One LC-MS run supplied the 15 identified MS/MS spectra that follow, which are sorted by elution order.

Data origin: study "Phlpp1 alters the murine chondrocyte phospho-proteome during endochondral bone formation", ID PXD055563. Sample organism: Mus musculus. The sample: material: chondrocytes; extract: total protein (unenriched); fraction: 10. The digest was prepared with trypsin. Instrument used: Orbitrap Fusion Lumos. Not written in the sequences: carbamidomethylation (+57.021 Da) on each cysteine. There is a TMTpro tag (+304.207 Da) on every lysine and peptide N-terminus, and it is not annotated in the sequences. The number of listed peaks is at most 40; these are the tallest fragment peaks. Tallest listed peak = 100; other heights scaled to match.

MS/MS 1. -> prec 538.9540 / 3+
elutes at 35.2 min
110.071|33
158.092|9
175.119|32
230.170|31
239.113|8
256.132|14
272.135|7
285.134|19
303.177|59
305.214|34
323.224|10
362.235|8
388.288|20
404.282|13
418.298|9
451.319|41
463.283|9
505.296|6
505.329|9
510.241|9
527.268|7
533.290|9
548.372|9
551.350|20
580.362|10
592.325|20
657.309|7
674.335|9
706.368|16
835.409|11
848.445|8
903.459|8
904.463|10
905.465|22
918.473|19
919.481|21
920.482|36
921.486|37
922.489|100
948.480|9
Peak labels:
y1 +K	451.319
y2 +E	580.362
b1 +G	362.235
b2 +T	463.283
b3 +E	592.325
b4 +N	706.368
b5 +E	835.409
whole tag	305.214
Candidates, best first:
* GTENEEAEK - probable
Molecular formula: C55[13C]14H113N13[15N]4O26 | Explained intensity: 19% | Cleavages seen: 7 of 8 | Source protein: Cytosolic phospholipase A2 (Pla2g4a, P47713) | Species: Mus musculus | Measured neutral mass: 1613.840 Da

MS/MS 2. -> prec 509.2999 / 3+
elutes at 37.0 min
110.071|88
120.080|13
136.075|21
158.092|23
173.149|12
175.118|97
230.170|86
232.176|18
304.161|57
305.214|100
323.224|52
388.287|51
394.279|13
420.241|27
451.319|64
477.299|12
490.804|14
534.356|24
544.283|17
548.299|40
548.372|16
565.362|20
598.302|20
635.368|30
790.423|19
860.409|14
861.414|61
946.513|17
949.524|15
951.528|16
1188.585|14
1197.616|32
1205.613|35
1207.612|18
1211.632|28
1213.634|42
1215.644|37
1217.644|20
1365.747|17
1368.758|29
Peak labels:
y1 +R	175.118
y2 +E	304.161
b1 +D	420.241
b3²⁺ +KQ	490.804
y1-NH3	158.092
whole tag	305.214
Candidates, best first:
* DKQIEER - probable
Molecular formula: C53[13C]14H114N14[15N]4O21 | Explained intensity: 24% | Cleavages seen: 4 of 6 | Source protein: Histone acetyltransferase KAT7 (Kat7, Q5SVQ0) | Species: Mus musculus | Measured neutral mass: 1524.878 Da

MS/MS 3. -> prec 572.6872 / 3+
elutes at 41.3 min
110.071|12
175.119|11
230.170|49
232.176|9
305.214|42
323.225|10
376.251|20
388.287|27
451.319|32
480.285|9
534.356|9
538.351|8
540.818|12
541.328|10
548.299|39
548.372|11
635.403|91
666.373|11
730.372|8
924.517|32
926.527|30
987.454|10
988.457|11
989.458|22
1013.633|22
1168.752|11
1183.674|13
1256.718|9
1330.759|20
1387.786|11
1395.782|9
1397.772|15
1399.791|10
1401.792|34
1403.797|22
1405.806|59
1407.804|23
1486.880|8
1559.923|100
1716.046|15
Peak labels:
y1 +K	451.319
y2 +S	538.351
y3 +P	635.403
y4²⁺ +K	534.356
y5 +T	1168.752
b1 +A	376.251
b3 +GD	548.299
b5²⁺ +TK	541.328
prec	1716.046
whole tag	305.214
Candidates, best first:
* AGDTKPSK - secure
Molecular formula: C57[13C]21H133N13[15N]6O22 | Explained intensity: 31% | Cleavages seen: 6 of 7 | Source protein: Eukaryotic translation initiation factor 5B (Eif5b, Q05D44) | Species: Mus musculus | Measured neutral mass: 1715.040 Da

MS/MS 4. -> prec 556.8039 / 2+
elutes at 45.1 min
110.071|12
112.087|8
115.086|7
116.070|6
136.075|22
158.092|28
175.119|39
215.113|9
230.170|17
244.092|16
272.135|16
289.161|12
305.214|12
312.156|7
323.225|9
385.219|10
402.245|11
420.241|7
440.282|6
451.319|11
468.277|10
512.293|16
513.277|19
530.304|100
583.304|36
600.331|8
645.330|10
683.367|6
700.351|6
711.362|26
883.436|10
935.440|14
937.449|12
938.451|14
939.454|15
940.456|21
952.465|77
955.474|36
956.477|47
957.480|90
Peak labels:
y1 +R	175.119
y3 +GG	289.161
y4 +L	402.245
y5 +Q	530.304
y6 +D	645.330
b1 +Y	468.277
b2 +D	583.304
b3 +Q	711.362
y1-NH3	158.092
y2-NH3	215.113
y3-NH3	272.135
y4-NH3	385.219
y5-NH3	513.277
a1	440.282
a3	683.367
int. DQ	244.092
immonium R-NH3	112.087
immonium Y	136.075
whole tag	305.214
Candidates, best first:
* YDQLGGR - secure
Molecular formula: C42[13C]7H78N12[15N]2O15 | Explained intensity: 47% | Cleavages seen: 5 of 6 | Source protein: WD repeat-containing protein 3 (Wdr3, Q8BHB4) | Species: Mus musculus | Measured neutral mass: 1111.593 Da

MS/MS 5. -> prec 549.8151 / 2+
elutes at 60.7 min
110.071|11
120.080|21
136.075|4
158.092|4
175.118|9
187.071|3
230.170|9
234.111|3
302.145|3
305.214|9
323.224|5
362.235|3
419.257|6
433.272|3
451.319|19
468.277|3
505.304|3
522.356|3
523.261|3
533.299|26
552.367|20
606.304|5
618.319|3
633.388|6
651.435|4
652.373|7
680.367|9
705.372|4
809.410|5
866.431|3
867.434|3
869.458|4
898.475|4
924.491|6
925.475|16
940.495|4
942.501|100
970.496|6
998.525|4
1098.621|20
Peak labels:
y1 +R	175.118
y5	523.261
b1 +G	362.235
b4 +LTG	633.388
y1-NH3	158.092
y3-NH3	302.145
y6-H2O	606.304
prec	1098.621
immonium F	120.080
whole tag	305.214
Candidates, best first:
* GLTGFGSR - probable
Molecular formula: C42[13C]7H80N12[15N]2O14 | Explained intensity: 22% | Cleavages seen: 4 of 7 | Measured neutral mass: 1097.616 Da

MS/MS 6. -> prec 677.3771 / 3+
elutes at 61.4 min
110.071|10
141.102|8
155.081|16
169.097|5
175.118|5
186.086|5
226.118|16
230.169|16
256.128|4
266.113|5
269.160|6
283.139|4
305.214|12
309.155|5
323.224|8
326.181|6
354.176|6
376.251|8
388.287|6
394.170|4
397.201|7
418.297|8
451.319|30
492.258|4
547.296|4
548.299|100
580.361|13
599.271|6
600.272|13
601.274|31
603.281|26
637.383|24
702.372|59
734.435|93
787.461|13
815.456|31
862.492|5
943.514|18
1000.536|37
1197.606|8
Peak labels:
y1 +K	451.319
y2 +E	580.361
y3 +G	637.383
y4 +P	734.435
y6 +GA	862.492
b1 +A	376.251
b3 +GD	548.299
b5 +PG	702.372
b6 +L	815.456
b7 +Q	943.514
b8 +G	1000.536
y5-H2O	787.461
int. PA-CO	141.102
int. PG	155.081
int. PA	169.097
int. QG	186.086
int. GPA	226.118
int. QGP	283.139
int. QGPA	354.176
whole tag	305.214
Candidates, best first:
* AGDPGLQGPAGAPGEK - secure
Molecular formula: C76[13C]14H146N20[15N]4O28 | Explained intensity: 73% | Cleavages seen: 11 of 15 | Source protein: Collagen alpha-1(II) chain (Col2a1, P28481) | Species: Mus musculus | Measured neutral mass: 2029.109 Da

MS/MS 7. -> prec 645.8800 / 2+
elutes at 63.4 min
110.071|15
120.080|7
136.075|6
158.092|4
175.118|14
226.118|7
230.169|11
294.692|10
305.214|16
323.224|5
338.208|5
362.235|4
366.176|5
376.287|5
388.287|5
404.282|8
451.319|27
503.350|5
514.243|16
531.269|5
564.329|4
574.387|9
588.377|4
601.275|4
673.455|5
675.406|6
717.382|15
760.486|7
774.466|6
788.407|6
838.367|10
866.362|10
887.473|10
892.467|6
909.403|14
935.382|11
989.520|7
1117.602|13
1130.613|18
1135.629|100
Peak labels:
y1 +R	175.118
y4 +PQM	531.269
y7 +AVS	788.407
y8 +V	887.473
b1 +V	404.282
b2 +V	503.350
b3 +A	574.387
b4 +V	673.455
b5 +S	760.486
y1-NH3	158.092
y4-NH3	514.243
y5-NH3	601.275
a1	376.287
whole tag	305.214
Candidates, best first:
* VVAVSPQMR - secure
Molecular formula: C50[13C]7H100N14[15N]2O15S | Explained intensity: 26% | Cleavages seen: 6 of 8 | Source protein: Transformation/transcription domain-associated protein (Trrap, Q80YV3) | Species: Mus musculus | Measured neutral mass: 1289.745 Da

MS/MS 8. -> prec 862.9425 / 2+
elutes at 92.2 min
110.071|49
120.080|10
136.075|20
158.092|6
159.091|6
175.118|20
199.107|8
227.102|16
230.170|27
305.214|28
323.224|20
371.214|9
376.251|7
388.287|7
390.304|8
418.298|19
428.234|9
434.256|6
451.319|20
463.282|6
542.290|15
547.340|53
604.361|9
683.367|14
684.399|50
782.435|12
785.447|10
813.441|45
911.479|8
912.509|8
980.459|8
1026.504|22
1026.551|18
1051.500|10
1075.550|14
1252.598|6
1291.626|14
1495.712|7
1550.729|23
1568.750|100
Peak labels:
y1 +R	175.118
y10	1075.550
y12 +SE	1291.626
b1 +E	434.256
b6	980.459
b7 +A	1051.500
y1-NH3	158.092
immonium W	159.091
whole tag	305.214
Candidates, best first:
* ESESWGALLSGER - probable
Molecular formula: C68[13C]7H118N18[15N]2O26 | Explained intensity: 15% | Cleavages seen: 5 of 12 | Source protein: Zinc transporter ZIP13 (Slc39a13, Q8BZH0) | Species: Mus musculus | Measured neutral mass: 1723.870 Da

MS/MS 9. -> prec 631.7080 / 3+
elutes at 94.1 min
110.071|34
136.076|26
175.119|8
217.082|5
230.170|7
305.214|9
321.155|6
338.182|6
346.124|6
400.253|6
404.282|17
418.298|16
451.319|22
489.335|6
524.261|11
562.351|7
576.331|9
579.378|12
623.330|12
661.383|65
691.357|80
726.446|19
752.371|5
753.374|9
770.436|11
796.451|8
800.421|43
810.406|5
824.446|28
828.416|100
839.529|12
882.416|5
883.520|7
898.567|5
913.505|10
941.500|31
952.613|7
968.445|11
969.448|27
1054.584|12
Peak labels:
y1 +K	451.319
y2 +Q	579.378
y3 +F	726.446
y4 +L	839.529
y5 +L	952.613
b1 +V	404.282
b3 +GD	576.331
b4 +D	691.357
b5 +H	828.416
b6 +L	941.500
b7 +L	1054.584
y2-NH3	562.351
b5-H2O	810.406
a5	800.421
a6	913.505
immonium H	110.071
whole tag	305.214
Candidates, best first:
* VGDDHLLLFQK - secure
Molecular formula: C75[13C]14H143N17[15N]4O23 | Explained intensity: 59% | Cleavages seen: 9 of 10 | Source protein: Kallikrein j (Klk10, Q99M20) | Species: Mus musculus | Measured neutral mass: 1892.102 Da

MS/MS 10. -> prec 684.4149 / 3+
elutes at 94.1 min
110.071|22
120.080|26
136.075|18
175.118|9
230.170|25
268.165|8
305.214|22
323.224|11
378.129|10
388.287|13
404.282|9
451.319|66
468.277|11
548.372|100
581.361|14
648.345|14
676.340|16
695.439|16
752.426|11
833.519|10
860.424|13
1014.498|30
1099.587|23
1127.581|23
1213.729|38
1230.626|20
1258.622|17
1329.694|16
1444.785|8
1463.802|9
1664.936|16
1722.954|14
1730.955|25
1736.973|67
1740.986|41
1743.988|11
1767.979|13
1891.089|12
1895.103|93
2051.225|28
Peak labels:
y1 +K	451.319
b1 +Y	468.277
b2 +L	581.361
b4-NH3	833.519
prec	2051.225
immonium Y	136.075
whole tag	305.214
Candidates, best first:
* YLIRPQPWLEK - probable
Molecular formula: C86[13C]14H157N19[15N]4O22 | Explained intensity: 18% | Cleavages seen: 3 of 10 | Source protein: Alpha-(1,6)-fucosyltransferase (Fut8, Q9WTS2) | Species: Mus musculus | Measured neutral mass: 2050.223 Da

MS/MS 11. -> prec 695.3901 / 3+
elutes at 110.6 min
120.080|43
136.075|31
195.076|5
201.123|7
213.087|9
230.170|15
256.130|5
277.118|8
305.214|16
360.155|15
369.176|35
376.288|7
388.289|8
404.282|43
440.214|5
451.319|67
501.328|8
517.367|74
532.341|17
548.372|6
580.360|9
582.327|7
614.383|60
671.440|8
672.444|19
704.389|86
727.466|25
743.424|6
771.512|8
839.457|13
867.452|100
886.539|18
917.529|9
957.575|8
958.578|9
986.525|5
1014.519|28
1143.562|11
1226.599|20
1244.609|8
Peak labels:
y1 +K	451.319
y2 +Y	614.383
y3 +L	727.466
b1 +V	404.282
b2 +Q	532.341
b4 +GD	704.389
b5 +Y	867.452
b6 +F	1014.519
b7 +E	1143.562
b8 +T	1244.609
b8-H2O	1226.599
a1	376.288
a5	839.457
a6	986.525
int. FE	277.118
immonium F	120.080
immonium Y	136.075
whole tag	305.214
Candidates, best first:
* VQGDYFETLLYK - secure
Molecular formula: C86[13C]14H152N16[15N]4O27 | Explained intensity: 67% | Cleavages seen: 10 of 11 | Source protein: Protein FAM91A1 (Fam91a1, Q3UVG3) | Species: Mus musculus | Measured neutral mass: 2083.148 Da

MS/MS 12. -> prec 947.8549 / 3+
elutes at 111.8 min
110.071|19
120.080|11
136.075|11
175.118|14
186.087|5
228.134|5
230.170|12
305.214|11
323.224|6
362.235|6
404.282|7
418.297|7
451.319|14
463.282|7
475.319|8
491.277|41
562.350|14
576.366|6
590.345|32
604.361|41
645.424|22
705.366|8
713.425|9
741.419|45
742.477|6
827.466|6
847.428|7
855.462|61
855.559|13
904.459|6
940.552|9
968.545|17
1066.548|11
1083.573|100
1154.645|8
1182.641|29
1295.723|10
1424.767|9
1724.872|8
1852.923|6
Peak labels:
y1 +K	451.319
b1 +V	404.282
b2 +A	475.319
b4 +GL	645.424
b5 +P	742.477
b6 +L	855.559
immonium Y	136.075
whole tag	305.214
Candidates, best first:
* VAGLPLISSTYGM[+15.9949]VSAAYTSTK - probable
Molecular formula: C115[13C]14H211N25[15N]4O39S | Explained intensity: 14% | Cleavages seen: 6 of 21 | Source protein: Perilipin-3 (Plin3, Q9DBG5) | Species: Mus musculus | Measured neutral mass: 2840.543 Da

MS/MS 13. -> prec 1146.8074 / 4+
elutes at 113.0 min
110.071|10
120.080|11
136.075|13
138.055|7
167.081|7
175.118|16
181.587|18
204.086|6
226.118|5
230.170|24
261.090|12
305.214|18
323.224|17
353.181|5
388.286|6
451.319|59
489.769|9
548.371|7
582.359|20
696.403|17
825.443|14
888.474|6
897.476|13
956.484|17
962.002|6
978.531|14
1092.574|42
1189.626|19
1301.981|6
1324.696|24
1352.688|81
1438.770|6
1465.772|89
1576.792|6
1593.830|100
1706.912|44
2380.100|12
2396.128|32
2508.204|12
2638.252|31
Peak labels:
y1 +K	451.319
y2 +M	582.359
y3 +N	696.403
y4 +E	825.443
y5 +M	956.484
b6	978.531
b6²⁺	489.769
b7 +N	1092.574
b8 +P	1189.626
b9 +Y	1352.688
b10 +L	1465.772
b11 +Q	1593.830
b12 +L	1706.912
b13²⁺ +S	897.476
b18	2396.128
b20 +LE	2638.252
b11-NH3	1576.792
b13-H2O²⁺	888.474
a9	1324.696
int. EM	261.090
immonium F	120.080
immonium Y	136.075
whole tag	305.214
Candidates, best first:
* FRPASDNPYLQLSQEDDDLEMESVVTTSGVMENMK - probable
Molecular formula: C183[13C]14H313N45[15N]4O69S3 | Explained intensity: 80% | Cleavages seen: 15 of 34 | Source protein: Protein GPR107 (Gpr107, Q8BUV8) | Species: Mus musculus | Measured neutral mass: 4583.200 Da

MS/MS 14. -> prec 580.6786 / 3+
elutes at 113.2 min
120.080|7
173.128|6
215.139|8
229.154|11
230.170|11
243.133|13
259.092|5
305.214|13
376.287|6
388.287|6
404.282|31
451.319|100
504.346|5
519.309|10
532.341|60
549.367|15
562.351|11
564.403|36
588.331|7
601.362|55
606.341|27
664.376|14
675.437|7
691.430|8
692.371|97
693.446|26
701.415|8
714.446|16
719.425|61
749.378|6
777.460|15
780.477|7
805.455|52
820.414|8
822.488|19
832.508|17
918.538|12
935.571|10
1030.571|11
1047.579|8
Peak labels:
y1 +K	451.319
y2 +L	564.403
y3 +E	693.446
y4 +E	822.488
y5 +L	935.571
b1 +V	404.282
b2 +Q	532.341
b3 +C	692.371
b4 +I	805.455
b5 +L	918.538
b6 +E	1047.579
y3-H2O	675.437
a1	376.287
a2	504.346
a3	664.376
a4	777.460
int. LE-CO	215.139
int. LE	243.133
int. EE	259.092
whole tag	305.214
Candidates, best first:
* VQCILEELK - secure
Molecular formula: C65[13C]14H136N14[15N]4O22S | Explained intensity: 63% | Cleavages seen: 8 of 8 | Source protein: Ribosomal biogenesis protein LAS1L (Las1l, A2BE28) | Species: Mus musculus | Measured neutral mass: 1739.014 Da

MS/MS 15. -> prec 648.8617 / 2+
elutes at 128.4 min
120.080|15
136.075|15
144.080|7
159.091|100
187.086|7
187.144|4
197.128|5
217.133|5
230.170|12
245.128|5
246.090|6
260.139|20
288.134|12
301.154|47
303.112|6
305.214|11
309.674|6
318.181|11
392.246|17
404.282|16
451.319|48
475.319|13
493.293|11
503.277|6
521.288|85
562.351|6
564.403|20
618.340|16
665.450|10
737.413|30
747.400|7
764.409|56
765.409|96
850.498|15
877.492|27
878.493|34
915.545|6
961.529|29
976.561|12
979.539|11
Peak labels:
y2 +WL	318.181
b1 +S	392.246
b2 +E	521.288
b3 +P	618.340
b4 +F	765.409
b5 +L	878.493
b6 +T	979.539
b2-H2O	503.277
b4-H2O	747.400
b6-H2O	961.529
a2	493.293
a4	737.413
a5	850.498
int. PF-CO	217.133
int. PF	245.128
int. TW-CO	260.139
int. TW	288.134
immonium F	120.080
immonium W	159.091
whole tag	305.214
Candidates, best first:
* SEPFLTWL - secure
Molecular formula: C57[13C]7H94N10[15N]2O16 | Explained intensity: 62% | Cleavages seen: 6 of 7 | Source protein: WW domain-containing transcription regulator protein 1 (Wwtr1, Q9EPK5) | Species: Mus musculus | Measured neutral mass: 1295.709 Da